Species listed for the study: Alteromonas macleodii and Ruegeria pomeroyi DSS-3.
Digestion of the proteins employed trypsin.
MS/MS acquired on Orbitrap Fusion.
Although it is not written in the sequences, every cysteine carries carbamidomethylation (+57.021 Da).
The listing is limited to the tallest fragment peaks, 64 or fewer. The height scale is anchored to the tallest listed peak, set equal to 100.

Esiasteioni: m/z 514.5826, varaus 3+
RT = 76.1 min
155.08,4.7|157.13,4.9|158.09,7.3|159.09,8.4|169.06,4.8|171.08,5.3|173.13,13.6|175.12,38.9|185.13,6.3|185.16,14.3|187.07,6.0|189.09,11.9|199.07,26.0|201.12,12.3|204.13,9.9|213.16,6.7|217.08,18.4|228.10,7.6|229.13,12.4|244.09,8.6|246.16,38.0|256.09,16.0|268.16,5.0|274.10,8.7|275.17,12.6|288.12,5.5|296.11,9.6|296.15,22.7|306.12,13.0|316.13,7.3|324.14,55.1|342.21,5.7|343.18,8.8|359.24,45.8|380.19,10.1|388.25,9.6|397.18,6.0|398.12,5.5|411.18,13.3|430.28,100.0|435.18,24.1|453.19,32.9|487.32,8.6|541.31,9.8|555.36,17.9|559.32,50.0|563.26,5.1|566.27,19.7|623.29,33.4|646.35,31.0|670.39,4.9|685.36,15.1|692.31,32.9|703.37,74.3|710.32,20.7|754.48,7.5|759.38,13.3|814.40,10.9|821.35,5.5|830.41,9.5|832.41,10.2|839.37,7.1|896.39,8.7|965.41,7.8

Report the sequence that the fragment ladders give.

Precursor record: m/z 514.5826 | charge 3+ | neutral mass 1540.726 Da.

y ions: C-terminus first, starting mass water plus a proton (19.018):
y1 175.12: +156.10 = R
y2 246.16: +71.04 = A
y3 359.24: +113.08 = L/I
y4 430.28: +71.04 = A
y5 559.32: +129.04 = E
y6 646.35: +87.03 = S
y7 703.37: +57.02 = G
y8 832.41: +129.04 = E
Beyond the last y ion, up to the whole peptide (MH+): 709.32 = an unassigned stretch

b series, read from the N-terminus, beginning at a proton (1.007):
b2 324.14: +323.13 = a mass that would fit H + W
b3 453.19: +129.05 = E
b4 566.27: +113.08 = L/I
b5 623.29: +57.02 = G
b6 710.32: +87.03 = S
b7 839.37: +129.05 = E
b8 896.39: +57.02 = G

These singly charged ions give only part of the sequence: (323.13 Da)ELGSEGSEALAR. L stands for leucine or isoleucine, which have the same mass.

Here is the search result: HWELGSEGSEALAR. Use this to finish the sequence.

HW accounts for the 323.13 gap (calc. 323.138).
Its calculated mass is 1540.727 Da, and the precursor gives 1540.726.

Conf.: 99%
Identified fragments: 175.12 y1; 246.16 y2; 359.24 y3; 430.28 y4; 559.32 y5; 646.35 y6; 703.37 y7; 832.41 y8; 324.14 b2; 453.19 b3; 566.27 b4; 623.29 b5; 710.32 b6; 839.37 b7; 896.39 b8; 158.09 y1-17; 229.13 y2-17; 342.21 y3-17; 541.31 y5-18; 685.36 y7-18; 343.18 y7-18^2+; 814.40 y8-18; 435.18 b3-18; 692.31 b6-18; 821.35 b7-18; 411.18 b7-18^2+; 965.41 b9-18; 296.15 a2; 157.13 int(AL-28); 169.06 int(EG-18); 185.13 int(AL); 187.07 int(EG); 189.09 int(SE-28); 199.07 int(SE-18); 217.08 int(SE); 256.09 int(GSE-18); 274.10 int(GSE); 288.12 int(SEA); 316.13 int(WE); 159.09 immonium W